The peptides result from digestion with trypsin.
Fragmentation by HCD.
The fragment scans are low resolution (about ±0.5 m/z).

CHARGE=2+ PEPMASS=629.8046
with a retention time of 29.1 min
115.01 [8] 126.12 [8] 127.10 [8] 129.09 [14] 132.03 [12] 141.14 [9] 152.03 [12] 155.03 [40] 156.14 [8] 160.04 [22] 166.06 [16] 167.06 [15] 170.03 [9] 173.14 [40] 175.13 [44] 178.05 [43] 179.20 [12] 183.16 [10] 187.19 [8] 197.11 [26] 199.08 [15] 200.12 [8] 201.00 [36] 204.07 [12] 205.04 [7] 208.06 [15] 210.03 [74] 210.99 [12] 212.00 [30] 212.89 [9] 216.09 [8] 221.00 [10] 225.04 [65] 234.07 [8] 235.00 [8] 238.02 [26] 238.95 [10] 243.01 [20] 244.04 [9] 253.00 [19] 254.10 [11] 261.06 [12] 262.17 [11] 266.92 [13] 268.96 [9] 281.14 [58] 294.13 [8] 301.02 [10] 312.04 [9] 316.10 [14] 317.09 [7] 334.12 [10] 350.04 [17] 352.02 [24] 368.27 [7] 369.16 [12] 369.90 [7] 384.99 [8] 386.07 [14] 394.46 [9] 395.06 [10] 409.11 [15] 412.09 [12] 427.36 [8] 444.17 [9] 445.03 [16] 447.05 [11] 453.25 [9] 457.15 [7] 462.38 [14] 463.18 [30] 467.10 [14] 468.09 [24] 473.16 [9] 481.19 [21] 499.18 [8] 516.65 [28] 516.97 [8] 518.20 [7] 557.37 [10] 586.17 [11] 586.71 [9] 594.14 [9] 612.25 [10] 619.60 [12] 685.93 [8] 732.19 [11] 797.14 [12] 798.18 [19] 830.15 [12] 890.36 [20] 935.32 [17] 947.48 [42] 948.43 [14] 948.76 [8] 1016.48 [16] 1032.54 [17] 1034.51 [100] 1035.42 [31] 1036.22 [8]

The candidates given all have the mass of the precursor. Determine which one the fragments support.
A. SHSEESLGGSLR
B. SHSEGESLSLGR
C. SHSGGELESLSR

C, peptide SHSGGELESLSR. b and y ions matched: 8 for A, 8 for B and 13 for C.

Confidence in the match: very strong
What each peak is: 175.13: y1 | 197.11: a2 | 225.04: b2 | 262.17: y2 | 294.13: b3-H2O | 312.04: b3 | 369.16: b4 | 462.38: y4 | 890.36: y8 | 947.48: y9 | 948.43: y9 13C | 1016.48: y10-H2O | 1034.51: y10 | 1035.42: y10 13C